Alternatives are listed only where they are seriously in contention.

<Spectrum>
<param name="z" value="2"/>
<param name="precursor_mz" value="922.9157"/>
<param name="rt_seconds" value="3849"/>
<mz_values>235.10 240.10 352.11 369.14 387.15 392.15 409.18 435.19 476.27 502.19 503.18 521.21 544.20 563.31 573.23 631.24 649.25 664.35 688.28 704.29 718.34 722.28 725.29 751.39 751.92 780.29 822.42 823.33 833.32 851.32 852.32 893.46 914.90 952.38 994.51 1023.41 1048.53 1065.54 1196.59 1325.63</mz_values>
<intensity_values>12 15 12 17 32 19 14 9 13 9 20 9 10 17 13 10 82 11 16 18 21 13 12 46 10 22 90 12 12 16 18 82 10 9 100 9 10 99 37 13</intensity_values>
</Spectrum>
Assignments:
m/z 476.27: y4
m/z 563.31: y5 +S
m/z 664.35: y6 +T
m/z 751.39: y7 +S
m/z 822.42: y8 +A
m/z 893.46: y9 +A
m/z 994.51: y10 +T
m/z 1065.54: y11 +A
m/z 1196.59: y12 +M
m/z 1325.63: y13 +E
m/z 392.15: b3 +DFE
m/z 649.25: b5 +QE
m/z 780.29: b6 +M
m/z 851.32: b7 +A
m/z 952.38: b8 +T
m/z 1023.41: b9 +A
m/z 1048.53: y11-NH3
m/z 718.34: y14-H2O++
m/z 502.19: b4-H2O
m/z 503.18: b4-NH3
m/z 631.24: b5-H2O
m/z 833.32: b7-H2O
m/z 235.10: a2
m/z 823.33: a7
m/z 369.14: internal EQE-H2O
m/z 387.15: internal EQE
Candidate: DFEQEMATAASTSSLEK
Estimated probability: 99%
Monoisotopic mass: 1843.8146 Da
Precursor error: +1.2 ppm
Matched intensity: 82%
Bonds covered: 11 of 16
Specificity: one end was not made by the enzyme
Order not shown by the fragments: D1-E3, S14-K17

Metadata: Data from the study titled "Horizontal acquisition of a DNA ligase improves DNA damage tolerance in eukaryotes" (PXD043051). Material from Adineta vaga was analysed. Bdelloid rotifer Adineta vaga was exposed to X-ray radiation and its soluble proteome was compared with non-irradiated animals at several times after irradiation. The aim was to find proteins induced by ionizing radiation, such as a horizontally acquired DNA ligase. Conditions of this sample: material: whole animal soluble protein extract. The proteins had been digested by trypsin. Instrument: timsTOF Pro.